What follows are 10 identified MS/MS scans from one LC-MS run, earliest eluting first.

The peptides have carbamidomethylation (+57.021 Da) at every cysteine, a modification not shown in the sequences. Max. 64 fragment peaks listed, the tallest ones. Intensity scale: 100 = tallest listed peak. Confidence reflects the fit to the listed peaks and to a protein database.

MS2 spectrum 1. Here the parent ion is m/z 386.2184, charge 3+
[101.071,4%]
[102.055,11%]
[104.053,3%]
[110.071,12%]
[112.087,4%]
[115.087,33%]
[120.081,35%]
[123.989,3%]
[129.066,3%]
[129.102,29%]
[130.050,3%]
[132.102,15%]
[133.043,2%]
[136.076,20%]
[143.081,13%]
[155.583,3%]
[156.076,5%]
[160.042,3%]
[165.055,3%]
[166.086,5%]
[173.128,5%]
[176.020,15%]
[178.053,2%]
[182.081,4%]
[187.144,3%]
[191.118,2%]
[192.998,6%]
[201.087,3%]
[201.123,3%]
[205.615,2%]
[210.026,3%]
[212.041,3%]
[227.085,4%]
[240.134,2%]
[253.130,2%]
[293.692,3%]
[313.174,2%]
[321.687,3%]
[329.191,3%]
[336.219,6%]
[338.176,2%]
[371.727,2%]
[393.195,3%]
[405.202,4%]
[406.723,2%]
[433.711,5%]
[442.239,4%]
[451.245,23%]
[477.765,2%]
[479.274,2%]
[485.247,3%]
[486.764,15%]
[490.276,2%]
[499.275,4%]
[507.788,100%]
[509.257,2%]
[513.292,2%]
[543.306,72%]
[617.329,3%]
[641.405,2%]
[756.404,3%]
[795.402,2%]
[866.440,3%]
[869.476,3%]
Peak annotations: y9²⁺ at 507.79; y10²⁺ at 543.31; a2 at 115.09; y1 at 132.10; b2 at 143.08; immonium E at 102.06; int. AG-CO at 101.07; y9-NH3²⁺ at 499.28; immonium R-NH3 at 112.09; y6-NH3 at 756.40; y5 at 617.33; int. AG at 129.07; y7-NH3 at 869.48; int. EA at 201.09; y8²⁺ at 479.27; b4-H2O at 253.13
Likeliest peptide: AAGALREREAL (prob. 99%)

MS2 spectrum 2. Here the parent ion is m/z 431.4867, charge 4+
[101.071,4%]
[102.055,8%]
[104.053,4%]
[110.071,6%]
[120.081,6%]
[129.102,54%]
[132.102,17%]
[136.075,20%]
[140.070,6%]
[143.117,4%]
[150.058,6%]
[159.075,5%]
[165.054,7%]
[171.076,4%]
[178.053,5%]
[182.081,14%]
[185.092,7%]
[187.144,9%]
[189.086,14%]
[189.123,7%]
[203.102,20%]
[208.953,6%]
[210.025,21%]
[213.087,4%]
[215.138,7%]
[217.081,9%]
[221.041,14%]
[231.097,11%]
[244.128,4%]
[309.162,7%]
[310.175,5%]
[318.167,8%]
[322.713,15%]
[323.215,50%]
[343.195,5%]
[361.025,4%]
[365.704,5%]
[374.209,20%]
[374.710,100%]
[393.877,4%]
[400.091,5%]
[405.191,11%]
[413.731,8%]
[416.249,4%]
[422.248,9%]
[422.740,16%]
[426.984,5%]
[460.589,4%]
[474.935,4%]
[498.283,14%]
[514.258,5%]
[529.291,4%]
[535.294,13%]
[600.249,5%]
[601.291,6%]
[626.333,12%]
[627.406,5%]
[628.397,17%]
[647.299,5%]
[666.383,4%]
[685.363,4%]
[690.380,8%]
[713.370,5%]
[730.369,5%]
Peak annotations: a2 at 203.10; immonium Y at 136.08; y1 at 182.08; y12³⁺ at 498.28; y10²⁺ at 626.33; b2 at 231.10; y11²⁺ at 690.38; immonium E at 102.06; y2 at 310.18; p-H2O⁴⁺ at 426.98; y11³⁺ at 460.59; y5 at 666.38; immonium Q at 101.07; b2-H2O at 213.09
Likeliest peptide: TELKDDQVKKIDKY (prob. 90%)

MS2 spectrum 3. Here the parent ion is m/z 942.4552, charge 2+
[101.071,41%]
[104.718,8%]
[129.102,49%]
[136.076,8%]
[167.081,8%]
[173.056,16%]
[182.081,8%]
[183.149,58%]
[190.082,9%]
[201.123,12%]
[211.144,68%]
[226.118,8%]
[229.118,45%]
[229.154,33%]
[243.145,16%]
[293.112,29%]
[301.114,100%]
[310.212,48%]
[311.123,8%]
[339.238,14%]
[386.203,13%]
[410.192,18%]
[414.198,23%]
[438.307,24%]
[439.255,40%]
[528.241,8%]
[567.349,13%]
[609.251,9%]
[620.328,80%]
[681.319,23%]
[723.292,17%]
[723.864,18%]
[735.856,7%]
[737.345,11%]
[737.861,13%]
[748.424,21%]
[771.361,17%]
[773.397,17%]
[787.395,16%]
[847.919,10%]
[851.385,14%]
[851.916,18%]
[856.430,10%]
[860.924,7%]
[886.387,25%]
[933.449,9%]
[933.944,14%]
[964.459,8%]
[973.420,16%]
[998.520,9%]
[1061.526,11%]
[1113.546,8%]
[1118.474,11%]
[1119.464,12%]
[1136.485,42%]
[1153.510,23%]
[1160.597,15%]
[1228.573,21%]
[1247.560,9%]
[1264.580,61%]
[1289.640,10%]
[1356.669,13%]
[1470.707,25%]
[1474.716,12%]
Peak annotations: b3 at 301.11; y5 at 620.33; int. PI at 211.14; b11 at 1264.58; int. PI-CO at 183.15; int. PIV at 310.21; int. VE at 229.12; b10 at 1136.49; immonium Q at 101.07; int. PIVE at 439.26; y2-H2O at 293.11; b8 at 886.39; y12 at 1470.71; int. KPIV at 438.31; b4 at 414.20; b12²⁺ at 681.32; y10 at 1228.57; y6 at 748.42; y3 at 410.19; b15²⁺ at 851.92; b7 at 771.36; b2 at 173.06; b14²⁺ at 787.40; b9 at 973.42; int. NK at 243.15; p-NH3²⁺ at 933.94; int. KPI at 339.24; y11 at 1356.67; b13²⁺ at 737.86; a4 at 386.20; b13 at 1474.72; int. VE-CO at 201.12; b10-NH3 at 1119.46; b10-H2O at 1118.47; y14²⁺ at 856.43; y14-NH3²⁺ at 847.92; y8 at 998.52; p-H2O²⁺ at 933.45; b11-NH3 at 1247.56; immonium Y at 136.08; b5 at 528.24; y2 at 311.12; y1 at 182.08; y9 at 1113.55; y12²⁺ at 735.86
Likeliest peptide: GDQINKDDSYKPIVEY (prob. 99%)

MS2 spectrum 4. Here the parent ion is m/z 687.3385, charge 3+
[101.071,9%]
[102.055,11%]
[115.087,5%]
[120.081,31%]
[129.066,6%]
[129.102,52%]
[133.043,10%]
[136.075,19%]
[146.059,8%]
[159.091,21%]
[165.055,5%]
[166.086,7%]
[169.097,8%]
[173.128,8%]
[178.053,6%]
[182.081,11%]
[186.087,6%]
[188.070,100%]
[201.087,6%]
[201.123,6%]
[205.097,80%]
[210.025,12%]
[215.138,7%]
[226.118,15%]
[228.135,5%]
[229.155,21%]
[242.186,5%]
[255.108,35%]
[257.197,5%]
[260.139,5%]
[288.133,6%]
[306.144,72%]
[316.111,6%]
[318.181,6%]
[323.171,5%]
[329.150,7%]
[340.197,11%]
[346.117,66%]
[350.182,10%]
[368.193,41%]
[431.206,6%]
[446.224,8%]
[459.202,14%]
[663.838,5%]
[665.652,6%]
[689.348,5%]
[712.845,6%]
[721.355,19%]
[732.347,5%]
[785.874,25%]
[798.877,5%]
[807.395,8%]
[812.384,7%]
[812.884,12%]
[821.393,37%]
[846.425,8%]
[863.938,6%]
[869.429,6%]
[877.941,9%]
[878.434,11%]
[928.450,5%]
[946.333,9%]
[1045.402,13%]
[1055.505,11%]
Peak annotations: y1 at 205.10; y2 at 306.14; b15²⁺ at 821.39; b14²⁺ at 785.87; immonium W at 159.09; b13²⁺ at 721.36; b15-NH3²⁺ at 812.88; immonium E at 102.06; b16²⁺ at 877.94; immonium Q at 101.07; b15-H2O²⁺ at 812.38; b13-NH3²⁺ at 712.85; b16-NH3²⁺ at 869.43; y2-H2O at 288.13; int. DEA at 316.11; b12²⁺ at 663.84; b17²⁺ at 928.45; b2 at 242.19
Likeliest peptide: IKVTRDEGGNQQDEAITW (prob. 90%)

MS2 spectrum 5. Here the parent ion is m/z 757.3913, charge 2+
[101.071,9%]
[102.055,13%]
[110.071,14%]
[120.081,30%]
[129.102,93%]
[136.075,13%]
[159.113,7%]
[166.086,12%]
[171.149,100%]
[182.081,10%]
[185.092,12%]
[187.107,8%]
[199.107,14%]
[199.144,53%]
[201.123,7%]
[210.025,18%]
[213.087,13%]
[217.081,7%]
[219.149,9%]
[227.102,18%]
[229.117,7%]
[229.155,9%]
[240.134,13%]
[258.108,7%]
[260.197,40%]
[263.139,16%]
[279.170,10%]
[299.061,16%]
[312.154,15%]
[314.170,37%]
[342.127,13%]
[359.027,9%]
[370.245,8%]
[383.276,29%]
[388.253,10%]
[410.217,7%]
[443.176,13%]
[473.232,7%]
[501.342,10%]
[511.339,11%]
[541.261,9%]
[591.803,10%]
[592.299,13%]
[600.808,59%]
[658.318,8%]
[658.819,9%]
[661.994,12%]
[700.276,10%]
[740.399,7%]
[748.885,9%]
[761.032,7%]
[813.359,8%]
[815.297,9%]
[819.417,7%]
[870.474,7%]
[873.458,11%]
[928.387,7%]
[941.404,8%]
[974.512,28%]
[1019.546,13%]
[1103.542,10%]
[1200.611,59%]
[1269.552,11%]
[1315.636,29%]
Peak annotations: a2 at 171.15; y10²⁺ at 600.81; y10 at 1200.61; b2 at 199.14; y2 at 260.20; b3 at 314.17; y11 at 1315.64; y8 at 974.51; int. PE at 227.10; int. VDP at 312.15; int. PE-CO at 199.11; int. DPET at 443.18; y10-NH3²⁺ at 592.30; int. DPE at 342.13; int. DP at 213.09; immonium E at 102.06; int. DP-CO at 185.09; y7 at 873.46; y3 at 388.25; y4 at 501.34; y10-H2O²⁺ at 591.80; int. PETDEQ at 700.28; y9 at 1103.54; immonium Q at 101.07; y11²⁺ M+1 at 658.82; p-NH3²⁺ at 748.89; y11²⁺ at 658.32; y3-H2O at 370.25; int. TD at 217.08; int. EQ at 258.11
Likeliest peptide: VVDPETDEQLQKL (prob. 99%)

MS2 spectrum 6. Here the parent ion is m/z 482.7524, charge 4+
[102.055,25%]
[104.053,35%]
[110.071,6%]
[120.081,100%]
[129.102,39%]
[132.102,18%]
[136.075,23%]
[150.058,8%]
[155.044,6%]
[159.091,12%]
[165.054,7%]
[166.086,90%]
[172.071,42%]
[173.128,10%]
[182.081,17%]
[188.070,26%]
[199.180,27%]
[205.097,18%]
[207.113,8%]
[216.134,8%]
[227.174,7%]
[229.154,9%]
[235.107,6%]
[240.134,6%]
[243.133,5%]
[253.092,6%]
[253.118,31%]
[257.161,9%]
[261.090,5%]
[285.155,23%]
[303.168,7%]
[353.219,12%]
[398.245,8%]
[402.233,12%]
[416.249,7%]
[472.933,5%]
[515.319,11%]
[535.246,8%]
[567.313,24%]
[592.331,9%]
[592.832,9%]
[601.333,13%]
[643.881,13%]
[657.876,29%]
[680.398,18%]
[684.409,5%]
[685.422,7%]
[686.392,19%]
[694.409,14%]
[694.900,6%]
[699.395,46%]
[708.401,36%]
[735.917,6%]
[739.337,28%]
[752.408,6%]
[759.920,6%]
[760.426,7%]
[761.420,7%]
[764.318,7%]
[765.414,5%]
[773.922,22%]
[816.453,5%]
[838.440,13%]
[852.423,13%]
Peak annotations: immonium F at 120.08; y1 at 166.09; b13-H2O²⁺ at 699.40; b13²⁺ at 708.40; immonium M at 104.05; y2 at 253.12; b12²⁺ at 657.88; immonium E at 102.06; b14²⁺ at 773.92; b11²⁺ at 601.33; b15²⁺ at 838.44; b11-H2O²⁺ M+1 at 592.83; b11-H2O²⁺ at 592.33; y2-H2O at 235.11; int. ME at 261.09; b14-NH3²⁺ at 765.41
Likeliest peptide: KISRDRLSASSLTMESF (prob. 90%)

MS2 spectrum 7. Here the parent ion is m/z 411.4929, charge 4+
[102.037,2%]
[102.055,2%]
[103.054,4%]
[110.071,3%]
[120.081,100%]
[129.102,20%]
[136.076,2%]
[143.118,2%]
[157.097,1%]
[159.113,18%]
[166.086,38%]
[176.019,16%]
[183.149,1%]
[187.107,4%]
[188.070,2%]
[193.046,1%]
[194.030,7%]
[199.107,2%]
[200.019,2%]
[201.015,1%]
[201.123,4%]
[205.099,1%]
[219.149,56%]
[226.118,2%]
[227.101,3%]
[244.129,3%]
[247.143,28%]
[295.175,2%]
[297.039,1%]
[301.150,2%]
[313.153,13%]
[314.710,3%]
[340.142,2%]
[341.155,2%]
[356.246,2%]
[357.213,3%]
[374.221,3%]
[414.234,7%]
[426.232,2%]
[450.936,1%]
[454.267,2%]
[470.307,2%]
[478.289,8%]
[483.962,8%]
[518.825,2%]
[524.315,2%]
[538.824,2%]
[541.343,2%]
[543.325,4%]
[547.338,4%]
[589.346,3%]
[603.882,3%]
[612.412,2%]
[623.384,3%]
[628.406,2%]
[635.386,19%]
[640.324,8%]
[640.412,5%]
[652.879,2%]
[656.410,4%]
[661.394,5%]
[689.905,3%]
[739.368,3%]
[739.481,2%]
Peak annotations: immonium F at 120.08; y1 at 166.09; b5-H2O²⁺ at 247.14; b6 at 640.32; b4 at 414.23; b3 at 357.21; b2-NH3 at 227.10; b2 at 244.13; b13²⁺ at 689.91; b2-H2O at 226.12; int. KKVN at 470.31; b4-NH3²⁺ at 199.11; immonium E at 102.06; b10-H2O²⁺ at 538.82
Likeliest peptide: KDIGPEVVKKVNAVF (prob. 90%)

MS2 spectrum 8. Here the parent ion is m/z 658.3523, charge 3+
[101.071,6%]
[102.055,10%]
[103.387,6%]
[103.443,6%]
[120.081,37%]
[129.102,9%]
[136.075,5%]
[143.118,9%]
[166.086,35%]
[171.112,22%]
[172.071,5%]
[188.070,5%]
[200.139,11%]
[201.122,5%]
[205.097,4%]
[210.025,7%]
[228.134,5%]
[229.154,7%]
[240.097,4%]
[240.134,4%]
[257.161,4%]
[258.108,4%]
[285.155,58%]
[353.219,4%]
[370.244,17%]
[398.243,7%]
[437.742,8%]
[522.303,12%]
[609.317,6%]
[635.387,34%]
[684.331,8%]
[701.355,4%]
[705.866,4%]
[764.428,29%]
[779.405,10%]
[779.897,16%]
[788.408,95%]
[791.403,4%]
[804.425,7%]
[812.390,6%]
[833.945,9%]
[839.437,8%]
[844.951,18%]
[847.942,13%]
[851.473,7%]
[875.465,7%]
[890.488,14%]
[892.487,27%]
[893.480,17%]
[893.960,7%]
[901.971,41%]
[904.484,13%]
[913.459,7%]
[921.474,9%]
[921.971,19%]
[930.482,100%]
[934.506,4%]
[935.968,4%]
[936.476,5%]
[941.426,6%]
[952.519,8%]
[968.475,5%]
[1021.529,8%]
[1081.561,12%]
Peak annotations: y16²⁺ at 930.48; y13²⁺ at 788.41; b3 at 285.16; y15²⁺ at 901.97; immonium F at 120.08; y1 at 166.09; y5 at 635.39; y6 at 764.43; y7 at 892.49; b2 at 171.11; y16-NH3²⁺ at 921.97; y14²⁺ at 844.95; a4 at 370.24; y13-NH3²⁺ at 779.90; b15²⁺ at 847.94; b16²⁺ at 904.48; b10 at 1081.56; y4 at 522.30; int. NL-CO at 200.14; y13-H2O²⁺ at 779.41; immonium E at 102.06; a2 at 143.12; y16-H2O²⁺ at 921.47; b9 at 952.52; b15-NH3²⁺ at 839.44; y7-H2O²⁺ at 437.74; int. PREATE at 684.33; y8 at 1021.53; b4 at 398.24; y7-NH3 at 875.47; b8 at 851.47; b14²⁺ at 804.43; immonium Q at 101.07; int. GN at 172.07; int. NL at 228.13; int. SL at 201.12; a3 at 257.16; b9-H2O at 934.51; int. EQ-H2O at 240.10; int. EQ at 258.11
Likeliest peptide: IGNLPREATEQEIRSLF (prob. 99%)

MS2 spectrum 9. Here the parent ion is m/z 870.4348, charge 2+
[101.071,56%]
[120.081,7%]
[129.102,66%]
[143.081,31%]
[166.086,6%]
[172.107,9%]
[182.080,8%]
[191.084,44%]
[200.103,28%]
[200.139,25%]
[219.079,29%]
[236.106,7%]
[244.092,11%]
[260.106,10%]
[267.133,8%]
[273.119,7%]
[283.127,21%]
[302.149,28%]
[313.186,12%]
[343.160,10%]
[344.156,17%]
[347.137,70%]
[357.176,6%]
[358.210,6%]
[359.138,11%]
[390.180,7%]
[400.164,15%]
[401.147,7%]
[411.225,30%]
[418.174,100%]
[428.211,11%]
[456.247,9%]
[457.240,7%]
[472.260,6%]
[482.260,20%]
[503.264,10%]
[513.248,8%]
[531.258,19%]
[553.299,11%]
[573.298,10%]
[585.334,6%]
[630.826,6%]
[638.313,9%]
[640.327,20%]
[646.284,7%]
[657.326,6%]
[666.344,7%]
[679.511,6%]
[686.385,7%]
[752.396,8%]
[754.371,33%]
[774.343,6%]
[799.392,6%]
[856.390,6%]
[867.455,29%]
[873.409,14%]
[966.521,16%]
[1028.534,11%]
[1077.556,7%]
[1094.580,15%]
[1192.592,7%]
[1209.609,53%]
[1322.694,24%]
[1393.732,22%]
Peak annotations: b4 at 418.17; b3 at 347.14; immonium Q at 101.07; y11 at 1209.61; a2 at 191.08; y7 at 754.37; int. AA at 143.08; y3 at 411.23; b2 at 219.08; y8 at 867.46; int. QA at 200.10; int. AK at 200.14; y12 at 1322.69; y13 at 1393.73; y2 at 283.13; y6 at 640.33; y4 at 482.26; b5 at 531.26; int. NSAA at 344.16; y9 at 966.52; y10 at 1094.58; b4-H2O at 400.16; b8 at 873.41; int. QAI at 313.19; y5 at 553.30; int. QAID at 428.21; int. DQ at 244.09; int. MQ at 260.11; a5 at 503.26; int. DQV at 343.16; int. QA-CO at 172.11; int. IDQV at 456.25; y1 at 182.08; b5-H2O at 513.25; y14-H2O²⁺ at 752.40; y10-NH3 at 1077.56; int. NSA at 273.12; b4-NH3 at 401.15; a4 at 390.18; y11-NH3 at 1192.59; b6 at 646.28; b7 at 774.34; b8-NH3 at 856.39; int. IDQ at 357.18; int. SAAK at 358.21
Likeliest peptide: SMQAIDQVINSAAKTY (prob. 99%)

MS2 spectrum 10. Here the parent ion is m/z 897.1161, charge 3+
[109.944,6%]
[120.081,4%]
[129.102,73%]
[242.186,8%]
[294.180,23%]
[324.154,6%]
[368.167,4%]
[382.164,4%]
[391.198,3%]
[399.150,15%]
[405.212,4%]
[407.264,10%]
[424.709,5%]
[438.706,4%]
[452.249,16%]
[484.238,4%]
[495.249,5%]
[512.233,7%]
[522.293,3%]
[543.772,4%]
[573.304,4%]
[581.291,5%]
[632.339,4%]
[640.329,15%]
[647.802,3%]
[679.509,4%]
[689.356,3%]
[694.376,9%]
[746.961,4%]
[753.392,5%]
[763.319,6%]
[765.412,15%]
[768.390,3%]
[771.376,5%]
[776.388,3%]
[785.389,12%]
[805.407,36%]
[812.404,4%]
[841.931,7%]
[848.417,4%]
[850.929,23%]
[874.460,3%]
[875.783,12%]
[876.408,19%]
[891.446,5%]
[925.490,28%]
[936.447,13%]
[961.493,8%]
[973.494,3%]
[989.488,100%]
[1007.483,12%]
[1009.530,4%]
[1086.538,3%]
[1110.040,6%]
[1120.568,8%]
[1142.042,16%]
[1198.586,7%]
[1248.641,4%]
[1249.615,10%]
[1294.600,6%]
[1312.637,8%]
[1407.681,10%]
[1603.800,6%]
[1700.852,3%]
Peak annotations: b8 at 989.49; y7 at 805.41; b8-CH4SO at 925.49; y2 at 294.18; y15²⁺ at 850.93; b7 at 876.41; int. PPEK at 452.25; b20²⁺ at 1142.04; int. PGED at 399.15; int. PGEDLK at 640.33; y8 at 936.45; p-CH4SO³⁺ at 875.78; y9 at 1007.48; b13²⁺ at 785.39; y3 at 407.26; y11 at 1249.62; int. PPEKEL at 694.38; b11 at 1312.64; int. LK at 242.19; y10 at 1120.57; a8 at 961.49; int. PGEDL at 512.23; b14²⁺ at 841.93; b21²⁺ at 1198.59; y14 at 1603.80; int. PPE at 324.15; b6 at 763.32; int. PPEKE at 581.29; b8²⁺ at 495.25; p-NH3³⁺ at 891.45; immonium F at 120.08; b6²⁺ at 382.16; b7²⁺ at 438.71; b11-CH4SO at 1248.64; b9²⁺ at 543.77; int. PEKE at 484.24; b7-CH4SO at 812.40; y4 at 522.29; b9 at 1086.54; y15 at 1700.85; y12²⁺ at 689.36; b13-H2O²⁺ at 776.39
Likeliest peptide: DM(ox)ACRIILPPEKELAMPGEDLKF (prob. 99%)

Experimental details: The sample was prepared from Homo sapiens. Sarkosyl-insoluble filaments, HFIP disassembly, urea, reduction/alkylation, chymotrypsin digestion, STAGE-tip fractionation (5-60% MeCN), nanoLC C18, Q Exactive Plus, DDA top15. Conditions of this sample: material: prefrontal cortex, sarkosyl-insoluble filament extract; clinical group: FTLD-TDP type C; extract: sarkosyl-insoluble, chymotrypsin digest; fraction: 1. Proteolysis was carried out with chymotrypsin. Precursors were fragmented using HCD; instrument: Q Exactive Plus.